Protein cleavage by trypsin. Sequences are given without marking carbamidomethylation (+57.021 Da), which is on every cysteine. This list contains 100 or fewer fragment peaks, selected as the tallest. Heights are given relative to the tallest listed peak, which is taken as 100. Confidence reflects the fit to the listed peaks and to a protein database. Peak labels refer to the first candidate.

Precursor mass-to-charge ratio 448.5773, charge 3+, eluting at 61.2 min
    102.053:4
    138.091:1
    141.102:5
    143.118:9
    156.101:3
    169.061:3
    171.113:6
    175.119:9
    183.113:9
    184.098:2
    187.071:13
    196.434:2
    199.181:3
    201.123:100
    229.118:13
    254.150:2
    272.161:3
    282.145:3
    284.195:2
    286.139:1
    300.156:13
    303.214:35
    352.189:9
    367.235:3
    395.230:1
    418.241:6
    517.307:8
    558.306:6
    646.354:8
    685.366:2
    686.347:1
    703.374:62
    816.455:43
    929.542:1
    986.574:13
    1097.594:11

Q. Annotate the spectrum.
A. 175.119 -> y(1) +R, 303.214 -> y(2) +K, 418.241 -> y(3) +D, 517.307 -> y(4) +V, 646.354 -> y(5) +E, 703.374 -> y(6) +G, 352.189 -> y(6)^2+, 816.455 -> y(7) +L, 929.542 -> y(8) +L, 558.306 -> y(10)^2+ +EG, 229.118 -> b(2) +DL, 685.366 -> y(6)-18, 686.347 -> y(6)-17, 1097.594 -> y(10)-18, 201.123 -> a(2), 143.118 -> internal GL-28, 169.061 -> internal EG-18, 171.113 -> internal GL, 187.071 -> internal EG, 282.145 -> internal LEG-18, 284.195 -> internal GLL, 286.139 -> internal GEV, 300.156 -> internal LEG, 102.053 -> immonium E

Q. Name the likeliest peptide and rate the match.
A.
  DLEGLLGEVDKR, 99%

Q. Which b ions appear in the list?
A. b2.